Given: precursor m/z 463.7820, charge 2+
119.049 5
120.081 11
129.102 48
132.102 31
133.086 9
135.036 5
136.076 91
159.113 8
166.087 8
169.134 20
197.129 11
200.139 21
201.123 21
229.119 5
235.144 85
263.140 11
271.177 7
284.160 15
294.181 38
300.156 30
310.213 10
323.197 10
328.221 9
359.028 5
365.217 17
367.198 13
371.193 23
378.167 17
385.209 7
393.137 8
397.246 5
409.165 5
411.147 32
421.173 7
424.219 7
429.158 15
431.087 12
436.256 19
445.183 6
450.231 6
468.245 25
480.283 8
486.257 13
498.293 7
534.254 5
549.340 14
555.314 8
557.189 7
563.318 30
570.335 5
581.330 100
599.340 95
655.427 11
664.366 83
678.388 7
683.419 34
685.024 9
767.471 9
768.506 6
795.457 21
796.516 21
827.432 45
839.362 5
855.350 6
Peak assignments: {"132.102": "y1", "201.123": "a2", "229.119": "b2", "310.213": "y3-H2O", "328.221": "y3", "468.245": "b4-H2O", "486.257": "b4", "581.330": "b5-H2O", "599.340": "b5", "678.388": "b6-H2O", "767.471": "a7", "795.457": "b7"}
What it could be:
1. LDKELPVL, weak
2. IPVSTTPVL, very weak

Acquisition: This sample is of Homo sapiens origin. The sample: material: primary tumor tissue (rectum); clinical group: rectum adenocarcinoma; extract: HLA class I peptides (W6/32 immunoprecipitation). Peptides analyzed as is, no protease digest. Instrument of acquisition: Orbitrap Ascend.